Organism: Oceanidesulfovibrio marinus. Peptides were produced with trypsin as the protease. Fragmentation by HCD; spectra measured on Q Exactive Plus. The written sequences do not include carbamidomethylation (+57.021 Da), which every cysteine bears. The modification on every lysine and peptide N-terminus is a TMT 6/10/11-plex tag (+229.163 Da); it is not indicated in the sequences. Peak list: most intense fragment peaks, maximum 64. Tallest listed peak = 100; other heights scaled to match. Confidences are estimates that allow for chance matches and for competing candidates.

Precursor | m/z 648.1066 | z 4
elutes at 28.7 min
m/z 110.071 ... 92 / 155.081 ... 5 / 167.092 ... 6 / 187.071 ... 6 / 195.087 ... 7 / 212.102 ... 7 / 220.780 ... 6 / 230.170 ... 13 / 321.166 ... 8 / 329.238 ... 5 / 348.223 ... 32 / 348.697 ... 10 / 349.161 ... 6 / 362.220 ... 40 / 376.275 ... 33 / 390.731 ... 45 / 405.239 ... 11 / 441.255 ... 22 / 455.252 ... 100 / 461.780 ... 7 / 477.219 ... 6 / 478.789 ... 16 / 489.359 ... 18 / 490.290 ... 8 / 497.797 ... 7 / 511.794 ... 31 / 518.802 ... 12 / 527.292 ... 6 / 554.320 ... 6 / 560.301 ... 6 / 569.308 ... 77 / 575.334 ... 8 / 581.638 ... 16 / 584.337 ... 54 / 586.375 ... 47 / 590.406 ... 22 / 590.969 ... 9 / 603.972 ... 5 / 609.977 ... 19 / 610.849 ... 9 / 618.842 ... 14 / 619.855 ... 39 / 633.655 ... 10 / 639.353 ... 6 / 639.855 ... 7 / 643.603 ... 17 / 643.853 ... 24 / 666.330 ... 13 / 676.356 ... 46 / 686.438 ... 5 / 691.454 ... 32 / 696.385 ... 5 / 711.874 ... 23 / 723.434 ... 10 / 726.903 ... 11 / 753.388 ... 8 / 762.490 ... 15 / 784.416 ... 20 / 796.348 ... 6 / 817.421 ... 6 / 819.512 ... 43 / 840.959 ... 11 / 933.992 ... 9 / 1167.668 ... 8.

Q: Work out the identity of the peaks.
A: 376.28 is y1, 489.36 is y2, 590.41 is y3, 691.45 is y4, 762.49 is y5, 819.51 is y6, 478.79 is y7 2+, 1167.67 is y10, 584.34 is y10 2+, 619.86 is y11 2+, 726.90 is y13 2+, 784.42 is y14 2+, 840.96 is y15 2+, 933.99 is y17 2+, 329.24 is b1, 586.38 is b4, 723.43 is b5, 362.22 is b5 2+, 390.73 is b6 2+, 455.25 is b7 2+, 511.79 is b8 2+, 569.31 is b9 2+, 618.84 is b10 2+, 676.36 is b11 2+, 711.87 is b12 2+, 817.42 is b15 2+, 590.97 is b16 3+, 609.98 is b17 3+, 633.66 is b18 3+, 527.29 is y9-NH3 2+, 575.33 is y10-H2O 2+, 610.85 is y11-H2O 2+, 560.30 is b9-H2O 2+, 643.60 is prec-H2O 4+, 643.85 is prec-NH3 4+, 155.08 is int PG, 167.09 is int GH-CO, 187.07 is int GE, 195.09 is int GH, 212.10 is int PGG, 349.16 is int PGGH, 477.22 is int PGGHGA, 110.07 is imm H, 230.17 is cleaved tag

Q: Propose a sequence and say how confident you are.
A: VVTGHGELDVDAPGGHGATTLK (very high, 99%)

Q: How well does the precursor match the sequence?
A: The theoretical value, m/z 648.1064, yields a relative error of +0.3 ppm.

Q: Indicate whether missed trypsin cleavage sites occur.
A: Missed cleavages: none.

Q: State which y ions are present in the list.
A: y1, y2, y3, y4, y5, y6, y7, y10, y11, y13, y14, y15 and y17.